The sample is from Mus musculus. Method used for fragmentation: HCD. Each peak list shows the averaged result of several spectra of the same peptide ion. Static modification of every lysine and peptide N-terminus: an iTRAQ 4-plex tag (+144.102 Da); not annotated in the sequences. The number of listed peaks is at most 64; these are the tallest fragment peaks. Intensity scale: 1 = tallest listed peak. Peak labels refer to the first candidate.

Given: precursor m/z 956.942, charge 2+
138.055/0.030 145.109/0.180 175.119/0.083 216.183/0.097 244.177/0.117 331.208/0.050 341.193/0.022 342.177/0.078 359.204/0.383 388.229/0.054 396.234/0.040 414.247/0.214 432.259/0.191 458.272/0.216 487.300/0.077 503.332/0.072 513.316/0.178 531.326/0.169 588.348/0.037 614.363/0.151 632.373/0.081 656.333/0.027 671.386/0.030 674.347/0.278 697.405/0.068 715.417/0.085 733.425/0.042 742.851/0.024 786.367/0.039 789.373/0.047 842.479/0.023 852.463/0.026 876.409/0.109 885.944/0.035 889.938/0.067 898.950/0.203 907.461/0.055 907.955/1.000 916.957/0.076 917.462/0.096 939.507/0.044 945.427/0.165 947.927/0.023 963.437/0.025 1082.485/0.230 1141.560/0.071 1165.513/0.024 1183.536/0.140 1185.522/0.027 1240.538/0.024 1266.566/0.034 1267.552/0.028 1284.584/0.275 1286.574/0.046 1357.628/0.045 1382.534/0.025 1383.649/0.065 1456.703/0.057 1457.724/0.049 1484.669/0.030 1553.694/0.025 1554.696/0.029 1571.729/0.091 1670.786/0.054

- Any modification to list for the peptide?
  Yes. Mods: phosphorylation on S8.

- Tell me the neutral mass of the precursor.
  1911.869 Da [(m/z − 1.00728) × 2].

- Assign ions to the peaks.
  907.955 = precursor-H3PO4++ | 359.204 = y(3)+ | 674.347 = y(6)+ | 1284.584 = y(12)-H3PO4+ | 1082.485 = y(10)-H3PO4+ | 458.272 = y(4)+ | 414.247 = b(3)-H2O+ | 432.259 = b(3)+ | 145.109 = tag ion | 513.316 = b(4)-H2O+ | 531.326 = b(4)+ | 945.427 = y(9)-H3PO4+ | 614.363 = b(5)-H2O+ | 1183.536 = y(11)-H3PO4+ | 244.177 = b(1)+ | 876.409 = y(8)+ | 216.183 = a(1)+ | 1571.729 = y(15)-H3PO4+ | 715.417 = b(6)-H2O+ | 175.119 = y(1)+ | 632.373 = b(5)+ | 342.177 = y(3)-NH3+ | 503.332 = a(4)+ | 1141.560 = b(10)-H3PO4+ | 1383.649 = y(13)-H3PO4+ | 1456.703 = b(13)-H3PO4+ | 331.208 = b(2)+ | 1457.724 = b(13)-H3PO4+ M+1 | 789.373 = y(7)+ | 1357.628 = b(12)-H3PO4+ | 939.507 = b(8)-H3PO4+ | 733.425 = b(6)+ | 786.367 = y(15)-H3PO4++ | 1554.696 = b(13)+ | 656.333 = y(6)-H2O+ | 852.463 = b(7)-H2O+ | 742.851 = y(14)-H3PO4++ | 341.193 = y(3)-H2O+

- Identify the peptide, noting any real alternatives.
  VSTVTTHS(+79.97)SDSEVPSR (95%)

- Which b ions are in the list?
  b1, b2, b3, b4, b5, b6 and b13.